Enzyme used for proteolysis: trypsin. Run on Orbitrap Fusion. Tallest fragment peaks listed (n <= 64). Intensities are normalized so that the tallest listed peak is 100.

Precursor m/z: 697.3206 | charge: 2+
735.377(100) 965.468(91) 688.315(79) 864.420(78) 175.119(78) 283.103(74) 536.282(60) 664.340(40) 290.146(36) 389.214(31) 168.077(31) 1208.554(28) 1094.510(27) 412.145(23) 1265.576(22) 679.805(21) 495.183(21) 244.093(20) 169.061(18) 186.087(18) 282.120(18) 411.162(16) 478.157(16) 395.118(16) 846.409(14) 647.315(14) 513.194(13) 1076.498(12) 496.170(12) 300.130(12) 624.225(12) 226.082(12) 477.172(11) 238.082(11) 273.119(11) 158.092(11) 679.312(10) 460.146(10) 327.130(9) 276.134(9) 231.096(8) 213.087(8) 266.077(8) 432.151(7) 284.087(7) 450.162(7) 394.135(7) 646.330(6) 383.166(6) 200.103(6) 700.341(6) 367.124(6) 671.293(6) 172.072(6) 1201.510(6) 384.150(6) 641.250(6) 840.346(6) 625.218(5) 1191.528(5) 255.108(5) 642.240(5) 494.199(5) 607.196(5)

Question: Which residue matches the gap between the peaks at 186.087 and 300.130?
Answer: Delta = 114.043; match: asparagine (N) (residue mass 114.043).

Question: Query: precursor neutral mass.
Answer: The expression (m/z − 1.00728) × 2 evaluates to 1392.627 Da.

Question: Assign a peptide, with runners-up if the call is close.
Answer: {"QGNETEAQFVDR": "confident, 99%"}

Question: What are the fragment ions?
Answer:
158.092 a2+
168.077 b2-H2O+
169.061 b2-NH3+
172.072 int. GN
175.119 y1+
186.087 b2+
200.103 int. AQ
213.087 int. ET-H2O
226.082 int. NE-H2O
231.096 int. ET
244.093 int. NE
273.119 y2-NH3+
276.134 int. QF
282.120 b3-H2O+
283.103 b3-NH3+
290.146 y2+
300.130 b3+
389.214 y3+
411.162 b4-H2O+
412.145 b4-NH3+
513.194 b5-NH3+
536.282 y4+
641.250 b6-H2O+
642.240 b6-NH3+
646.330 y5-H2O+
647.315 y5-NH3+
664.340 y5+
688.315 precursor-H2O++
735.377 y6+
840.346 b8-H2O+
846.409 y7-H2O+
864.420 y7+
965.468 y8+
1076.498 y9-H2O+
1094.510 y9+
1191.528 y10-NH3+
1201.510 b11-H2O+
1208.554 y10+
1265.576 y11+

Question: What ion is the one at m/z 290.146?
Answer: For m/z 290.146, the assignment is y2+: the last 2 residues (DR), charge 1+.